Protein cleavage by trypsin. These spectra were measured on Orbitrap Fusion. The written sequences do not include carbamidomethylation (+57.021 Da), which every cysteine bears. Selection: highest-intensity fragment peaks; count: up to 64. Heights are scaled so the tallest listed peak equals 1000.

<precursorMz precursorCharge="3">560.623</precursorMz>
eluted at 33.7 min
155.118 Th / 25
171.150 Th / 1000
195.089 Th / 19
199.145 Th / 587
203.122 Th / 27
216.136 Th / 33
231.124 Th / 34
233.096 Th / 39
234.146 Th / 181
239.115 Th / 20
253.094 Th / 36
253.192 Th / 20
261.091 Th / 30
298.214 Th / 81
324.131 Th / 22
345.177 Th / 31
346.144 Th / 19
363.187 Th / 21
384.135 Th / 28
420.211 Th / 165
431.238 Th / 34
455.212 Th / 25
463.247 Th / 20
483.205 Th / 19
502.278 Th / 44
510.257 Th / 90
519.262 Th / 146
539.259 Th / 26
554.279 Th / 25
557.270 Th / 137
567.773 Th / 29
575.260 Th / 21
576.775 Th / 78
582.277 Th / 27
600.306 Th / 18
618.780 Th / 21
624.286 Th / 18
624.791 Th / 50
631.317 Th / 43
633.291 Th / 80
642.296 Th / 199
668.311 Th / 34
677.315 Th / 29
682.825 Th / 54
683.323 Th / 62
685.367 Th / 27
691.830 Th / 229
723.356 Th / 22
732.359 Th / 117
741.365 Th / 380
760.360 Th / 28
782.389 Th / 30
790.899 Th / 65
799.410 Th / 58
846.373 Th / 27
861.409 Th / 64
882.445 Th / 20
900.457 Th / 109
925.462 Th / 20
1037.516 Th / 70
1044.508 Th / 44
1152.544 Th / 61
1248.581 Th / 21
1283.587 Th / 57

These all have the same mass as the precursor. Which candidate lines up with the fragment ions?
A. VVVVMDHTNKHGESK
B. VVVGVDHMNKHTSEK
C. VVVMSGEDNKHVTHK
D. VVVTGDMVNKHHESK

A (VVVVMDHTNKHGESK). Matched b and y fragment ions: 18 for A, 6 for B, 6 for C and 7 for D.

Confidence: very strong
Peaks accounted for: 171.150: a2, 195.089: internal HG, 199.145: b2, 216.136: y2-H2O, 234.146: y2, 239.115: internal HT, 253.094: internal DH, 298.214: b3, 324.131: internal HGE, 345.177: y3-H2O, 346.144: internal VMD, 363.187: y3, 384.135: internal MDH, 420.211: y4, 483.205: internal VMDH, 510.257: y9-H2O++, 519.262: y9++, 539.259: y5-H2O, 557.270: y5, 567.773: y10-H2O++, 576.775: y10++, 633.291: y11-H2O++, 642.296: y11++, 682.825: y12-H2O++, 683.323: y12-NH3++, 685.367: y6, 691.830: y12++, 732.359: y13-H2O++, 741.365: y13++, 782.389: y7-NH3, 790.899: y14++, 799.410: y7, 882.445: y8-H2O, 900.457: y8, 1037.516: y9, 1152.544: y10, 1283.587: y11